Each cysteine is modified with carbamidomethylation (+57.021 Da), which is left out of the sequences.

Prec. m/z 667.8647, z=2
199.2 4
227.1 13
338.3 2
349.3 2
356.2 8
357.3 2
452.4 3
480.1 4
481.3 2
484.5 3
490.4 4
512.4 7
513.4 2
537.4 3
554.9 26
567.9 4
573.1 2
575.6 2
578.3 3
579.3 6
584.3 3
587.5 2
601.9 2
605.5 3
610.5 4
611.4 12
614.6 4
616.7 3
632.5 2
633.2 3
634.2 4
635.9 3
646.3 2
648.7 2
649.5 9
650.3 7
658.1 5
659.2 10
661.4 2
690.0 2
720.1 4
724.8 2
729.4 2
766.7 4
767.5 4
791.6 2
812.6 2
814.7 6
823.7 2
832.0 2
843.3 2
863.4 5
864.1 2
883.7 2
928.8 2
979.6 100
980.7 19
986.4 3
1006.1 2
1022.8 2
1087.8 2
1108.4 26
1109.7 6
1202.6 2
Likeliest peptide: LLEPDGVVYTTK (99%)
Mods: none | Molecular formula: C61H99N13O20 | Calculated mass: 1333.7129 Da | Precursor error: +1.4 ppm | Intensity explained: 62% | Bond coverage: 6 of 11 | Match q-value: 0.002 | Observed mass: 1333.715 Da | Residues the ladder does not order: P4-D5, G6-V7, T10-K12
Peak assignments: 199.2 [a_2], 227.1 [b_2], 349.3 [y_3], 356.2 [b_3], 357.3 [b_3 isotope], 490.4 [y_9++], 512.4 [y_4], 513.4 [y_4 isotope], 554.9 [y_10++], 611.4 [y_5], 659.2 [p-H2O++], 767.5 [y_7], 979.6 [y_9], 980.7 [y_9 isotope], 986.4 [b_9], 1108.4 [y_10]

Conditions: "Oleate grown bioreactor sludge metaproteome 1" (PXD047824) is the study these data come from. Digestion protease: trypsin. The fragmentation method was CID. Fragment tolerance: 0.5 m/z.